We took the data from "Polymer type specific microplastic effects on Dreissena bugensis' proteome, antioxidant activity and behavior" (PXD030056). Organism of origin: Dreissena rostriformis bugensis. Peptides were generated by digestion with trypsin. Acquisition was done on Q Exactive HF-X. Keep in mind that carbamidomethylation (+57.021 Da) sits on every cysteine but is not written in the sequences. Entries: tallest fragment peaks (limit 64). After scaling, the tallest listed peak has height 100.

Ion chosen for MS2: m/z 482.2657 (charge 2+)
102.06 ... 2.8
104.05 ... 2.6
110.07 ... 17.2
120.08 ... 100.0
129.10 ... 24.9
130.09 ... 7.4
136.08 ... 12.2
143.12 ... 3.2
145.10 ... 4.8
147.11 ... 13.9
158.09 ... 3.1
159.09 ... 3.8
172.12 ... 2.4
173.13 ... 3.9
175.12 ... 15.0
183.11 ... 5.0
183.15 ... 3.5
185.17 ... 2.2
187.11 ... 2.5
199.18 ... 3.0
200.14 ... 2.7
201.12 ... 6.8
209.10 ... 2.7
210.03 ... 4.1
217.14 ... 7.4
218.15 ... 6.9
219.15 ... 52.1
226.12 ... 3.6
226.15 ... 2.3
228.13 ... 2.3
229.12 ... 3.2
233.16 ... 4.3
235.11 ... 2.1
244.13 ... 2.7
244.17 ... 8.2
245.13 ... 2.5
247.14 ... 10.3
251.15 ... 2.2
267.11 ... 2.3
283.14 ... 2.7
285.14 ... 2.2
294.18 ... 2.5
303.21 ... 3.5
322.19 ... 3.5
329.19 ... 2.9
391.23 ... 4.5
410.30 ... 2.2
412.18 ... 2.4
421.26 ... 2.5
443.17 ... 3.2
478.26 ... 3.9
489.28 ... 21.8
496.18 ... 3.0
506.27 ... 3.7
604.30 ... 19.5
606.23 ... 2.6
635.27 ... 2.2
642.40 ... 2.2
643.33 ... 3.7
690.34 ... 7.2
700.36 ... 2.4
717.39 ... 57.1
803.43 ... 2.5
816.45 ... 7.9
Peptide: FVLDNSIR (secure)
Modified residues: none | Mass error: -1.7 ppm | Intensity explained: 58% | Backbone bonds with an ion: 5 of 7 | Observed mass: 962.517 Da | Order not shown by the fragments: N5-I7
Annotation: 120.08 = imm. F, 158.09 = y1-NH3, 173.13 = SI-CO internal, 175.12 = y1, 183.11 = SI-H2O internal, 201.12 = SI internal, 219.15 = a2, 229.12 = LD internal, 247.14 = b2, 489.28 = y4, 604.30 = y5, 700.36 = y6-NH3, 717.39 = y6, 816.45 = y7